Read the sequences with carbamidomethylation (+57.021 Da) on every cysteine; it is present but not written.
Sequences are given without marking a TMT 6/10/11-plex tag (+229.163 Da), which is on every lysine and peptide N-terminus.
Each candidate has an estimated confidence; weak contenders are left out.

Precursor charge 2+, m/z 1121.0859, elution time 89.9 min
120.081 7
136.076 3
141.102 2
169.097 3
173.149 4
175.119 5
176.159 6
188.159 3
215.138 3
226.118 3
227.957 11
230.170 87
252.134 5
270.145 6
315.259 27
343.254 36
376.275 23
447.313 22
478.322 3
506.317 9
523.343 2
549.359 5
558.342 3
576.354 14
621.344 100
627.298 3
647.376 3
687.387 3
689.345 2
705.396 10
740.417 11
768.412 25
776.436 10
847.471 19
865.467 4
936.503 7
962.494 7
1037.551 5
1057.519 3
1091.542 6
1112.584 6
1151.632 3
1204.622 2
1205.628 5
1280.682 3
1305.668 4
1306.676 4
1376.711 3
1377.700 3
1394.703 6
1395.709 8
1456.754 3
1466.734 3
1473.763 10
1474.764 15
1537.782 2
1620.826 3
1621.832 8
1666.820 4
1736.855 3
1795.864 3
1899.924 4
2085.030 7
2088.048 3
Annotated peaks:
120.081  immonium F
136.076  immonium Y
141.102  internal PA-CO
169.097  internal PA
215.138  internal TL
230.170  intact tag
252.134  internal PAT-H2O
270.145  internal PAT
315.259  a1
343.254  b1
376.275  y1
447.313  y2
478.322  a2
506.317  b2
558.342  y3-H2O
576.354  y3
621.344  b3
627.298  internal PATLED
687.387  y4-H2O
705.396  y4
740.417  a4
768.412  b4
776.436  y5
847.471  y6
865.467  b5
936.503  b6
962.494  y7
1037.551  b7
1091.542  y8
1112.584  precursor-NH3 2+
1204.622  y9
1305.668  y10
1306.676  y10 iso1
1376.711  y11
1394.703  b10
1395.709  b10 iso1
1473.763  y12
1474.764  y12 iso1
1620.826  y13
Best hit: IYDFPATLEDAAEEAK
Posterior probability: 99%
Close rivals: none in contention
Modifications: only the fixed ones
Chemical formula: C96[13C]8H159N19[15N]2O33
Backbone bonds with an ion: 15 of 15
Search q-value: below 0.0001
Source protein: Protein peanut (pnut, P40797)
Neutral mass: 2240.157 Da
Order taken from the database: none

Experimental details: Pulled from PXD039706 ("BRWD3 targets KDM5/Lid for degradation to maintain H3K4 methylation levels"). Organism(s): Drosophila melanogaster. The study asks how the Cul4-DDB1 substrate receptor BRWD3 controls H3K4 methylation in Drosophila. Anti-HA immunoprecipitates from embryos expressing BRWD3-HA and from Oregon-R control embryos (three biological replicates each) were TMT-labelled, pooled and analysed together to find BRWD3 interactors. Recorded for this sample: material: embryos; time: 18-24 h after egg laying; extract: anti-HA immunoprecipitation; mixed conditions: BRWD3-HA IP and Oregon-R control IP, 3 replicates each. The protease here was trypsin. Instrument: Orbitrap Fusion; fragmentation: HCD.